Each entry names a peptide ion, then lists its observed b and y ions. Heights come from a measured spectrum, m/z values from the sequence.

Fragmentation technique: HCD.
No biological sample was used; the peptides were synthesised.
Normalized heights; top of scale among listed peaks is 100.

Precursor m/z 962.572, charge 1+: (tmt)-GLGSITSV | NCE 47
- 205.118|3 <y2>
- 287.192|100 <b1>
- 400.276|35 <b2>
- 457.297|49 <b3>
- 544.329|28 <b4>
- 657.413|2 <b5>

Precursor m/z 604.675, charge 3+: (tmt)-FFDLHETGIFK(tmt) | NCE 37
- 376.276|32 <y1>
- 377.239|5 <b1>
- 445.242|31 <b5^2>
- 509.763|23 <b6^2>
- 523.344|55 <y2>
- 530.803|5 <y7^2>
- 560.287|6 <b7^2>
- 587.345|1 <y8^2>
- 588.798|14 <b8^2>
- 636.428|10 <y3>
- 639.334|100 <b3>
- 693.450|35 <y4>
- 752.418|86 <b4>
- 794.497|44 <y5>
- 889.477|6 <b5>
- 923.540|23 <y6>

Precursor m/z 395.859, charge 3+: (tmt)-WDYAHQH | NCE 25
- 156.077|19 <y1>
- 211.101|26 <y3^2>
- 246.619|12 <y4^2>
- 284.135|11 <y2>
- 328.151|23 <y5^2>
- 416.250|6 <b1>
- 421.194|33 <y3>
- 451.722|4 <b5^2>
- 492.231|20 <y4>
- 515.751|4 <b6^2>
- 531.276|100 <b2>
- 655.295|2 <y5>
- 694.340|26 <b3>
- 765.377|11 <b4>
- 770.322|1 <y6>
- 902.436|1 <b5>